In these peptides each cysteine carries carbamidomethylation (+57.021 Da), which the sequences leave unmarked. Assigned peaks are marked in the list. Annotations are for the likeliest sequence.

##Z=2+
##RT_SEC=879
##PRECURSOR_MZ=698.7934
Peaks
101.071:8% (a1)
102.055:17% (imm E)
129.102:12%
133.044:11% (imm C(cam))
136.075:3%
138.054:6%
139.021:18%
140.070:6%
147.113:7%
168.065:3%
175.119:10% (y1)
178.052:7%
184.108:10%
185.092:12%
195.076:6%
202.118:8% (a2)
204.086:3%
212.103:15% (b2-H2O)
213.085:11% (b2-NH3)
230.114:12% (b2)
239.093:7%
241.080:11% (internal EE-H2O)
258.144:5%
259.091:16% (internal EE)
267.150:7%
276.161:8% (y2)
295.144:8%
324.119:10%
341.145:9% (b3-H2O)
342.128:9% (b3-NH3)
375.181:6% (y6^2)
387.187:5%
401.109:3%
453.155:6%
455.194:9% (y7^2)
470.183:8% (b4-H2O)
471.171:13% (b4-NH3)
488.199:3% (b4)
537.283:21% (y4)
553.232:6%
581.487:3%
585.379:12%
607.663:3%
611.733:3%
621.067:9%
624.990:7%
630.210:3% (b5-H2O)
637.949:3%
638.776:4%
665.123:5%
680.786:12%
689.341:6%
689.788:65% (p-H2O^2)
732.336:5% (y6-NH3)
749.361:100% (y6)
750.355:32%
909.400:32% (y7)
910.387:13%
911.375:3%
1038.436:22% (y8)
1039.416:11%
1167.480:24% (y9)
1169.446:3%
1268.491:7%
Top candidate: QTEECPDNFTR
Chance of being right: 99%
Theoretical neutral mass: 1395.5725 Da | Error: -0.2 ppm | Explained intensity: 61% | Backbone bonds with an ion: 7 of 10 | From protein: Uncharacterized protein YhjR (yhjR, O07572) | Organism: Bacillus subtilis

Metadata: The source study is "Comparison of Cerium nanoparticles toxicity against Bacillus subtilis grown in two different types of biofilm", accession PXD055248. Species sampled: Bacillus subtilis. Conditions of this sample: strain: NCIB3610. The digest was prepared with trypsin. The mass spectrometer was Q Exactive.